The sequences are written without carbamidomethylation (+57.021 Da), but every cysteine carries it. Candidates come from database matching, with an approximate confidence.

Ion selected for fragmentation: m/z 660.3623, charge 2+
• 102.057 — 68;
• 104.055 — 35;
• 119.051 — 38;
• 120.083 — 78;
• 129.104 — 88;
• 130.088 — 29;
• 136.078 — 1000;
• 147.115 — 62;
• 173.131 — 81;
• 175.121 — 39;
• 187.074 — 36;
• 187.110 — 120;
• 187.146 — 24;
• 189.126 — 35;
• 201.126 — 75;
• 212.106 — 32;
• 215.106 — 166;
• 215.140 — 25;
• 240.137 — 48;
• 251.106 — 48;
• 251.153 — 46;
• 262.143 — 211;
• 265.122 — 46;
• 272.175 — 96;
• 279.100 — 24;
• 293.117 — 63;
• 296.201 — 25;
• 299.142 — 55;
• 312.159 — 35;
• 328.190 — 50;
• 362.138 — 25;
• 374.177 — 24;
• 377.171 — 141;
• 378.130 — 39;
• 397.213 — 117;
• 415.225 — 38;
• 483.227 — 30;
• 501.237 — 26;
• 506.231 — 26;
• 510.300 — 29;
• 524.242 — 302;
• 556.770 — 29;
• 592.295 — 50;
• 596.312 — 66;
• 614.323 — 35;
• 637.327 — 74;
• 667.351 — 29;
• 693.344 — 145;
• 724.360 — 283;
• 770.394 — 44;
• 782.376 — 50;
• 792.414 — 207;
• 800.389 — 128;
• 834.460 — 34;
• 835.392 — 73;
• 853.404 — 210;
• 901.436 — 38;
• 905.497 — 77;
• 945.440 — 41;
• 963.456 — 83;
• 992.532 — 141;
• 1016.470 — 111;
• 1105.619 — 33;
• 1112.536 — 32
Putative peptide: DVLSIVTCSAVR
Posterior probability: 0.99
Mods: only the fixed ones | Elemental formula: C55H98N16O19S | Mass error: +14.1 ppm | Matched intensity: 22% | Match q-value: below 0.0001 | Species: Carnobacterium divergens | Measured neutral mass: 1318.710 Da | Residues whose order the peaks leave open: D1-V2, C8-V11
Identified fragments: 175.121 y1; 592.295 y5; 693.344 y6; 792.414 y7; 905.497 y8; 992.532 y9; 1105.619 y10; 215.106 b2; 328.190 b3; 415.225 b4; 397.213 b4-H2O; 510.300 b5-H2O; 187.110 a2

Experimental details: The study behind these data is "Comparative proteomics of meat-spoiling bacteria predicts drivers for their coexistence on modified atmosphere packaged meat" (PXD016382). Recorded for this sample: material: bacterial cells; medium: meat simulation medium; time: exponential growth phase. Digestion enzyme: trypsin. The instrument in this experiment was Q Exactive HF-X; ions were fragmented by HCD.